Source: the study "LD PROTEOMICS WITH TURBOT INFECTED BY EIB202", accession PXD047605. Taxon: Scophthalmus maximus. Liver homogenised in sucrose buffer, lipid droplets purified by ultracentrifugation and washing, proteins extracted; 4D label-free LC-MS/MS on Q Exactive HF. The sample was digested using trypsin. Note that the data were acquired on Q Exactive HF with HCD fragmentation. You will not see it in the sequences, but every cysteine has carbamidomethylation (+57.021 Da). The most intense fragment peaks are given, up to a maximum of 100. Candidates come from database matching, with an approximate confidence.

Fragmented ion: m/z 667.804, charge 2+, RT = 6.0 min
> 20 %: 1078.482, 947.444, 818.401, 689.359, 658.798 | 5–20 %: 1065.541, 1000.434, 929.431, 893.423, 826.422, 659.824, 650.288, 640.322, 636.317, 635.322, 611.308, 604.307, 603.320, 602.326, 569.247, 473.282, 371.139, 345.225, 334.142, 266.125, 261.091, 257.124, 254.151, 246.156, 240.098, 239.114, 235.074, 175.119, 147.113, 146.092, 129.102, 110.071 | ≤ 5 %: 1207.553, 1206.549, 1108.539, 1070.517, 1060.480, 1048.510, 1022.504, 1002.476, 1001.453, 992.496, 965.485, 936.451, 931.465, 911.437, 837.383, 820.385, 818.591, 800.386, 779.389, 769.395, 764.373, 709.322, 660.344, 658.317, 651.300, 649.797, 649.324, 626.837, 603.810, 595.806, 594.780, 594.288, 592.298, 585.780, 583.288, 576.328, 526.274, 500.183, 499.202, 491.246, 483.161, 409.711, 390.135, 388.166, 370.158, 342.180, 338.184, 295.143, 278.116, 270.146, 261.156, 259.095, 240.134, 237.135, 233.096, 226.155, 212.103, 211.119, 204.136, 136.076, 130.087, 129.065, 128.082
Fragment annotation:
175.12 → y1
233.10 → int. ME-CO
239.11 → b2-H2O
240.10 → b2-NH3
246.16 → y2
257.12 → b2
259.10 → int. EE
261.09 → int. ME
345.23 → y3
370.16 → b3-H2O
371.14 → b3-NH3
388.17 → b3
390.14 → int. MEE
473.28 → y4
499.20 → b4-H2O
500.18 → b4-NH3
602.33 → y5
658.80 → prec-H2O(2+)
689.36 → y6
800.39 → y7-H2O
818.40 → y7
929.43 → y8-H2O
947.44 → y8
1060.48 → y9-H2O
1078.48 → y9
1206.55 → y10
1207.55 → y10 M+1
Call: QQMEESEQVAR, probability 0.99
Modifications: none
Elemental formula: C52H87N17O22S
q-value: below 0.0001
From protein: Uncharacterized protein (F2P81_023971, A0A2U9CKW0)
Protein positions: 71-81
Precursor neutral mass: 1333.593 Da
Order not fixed by the main ion series: none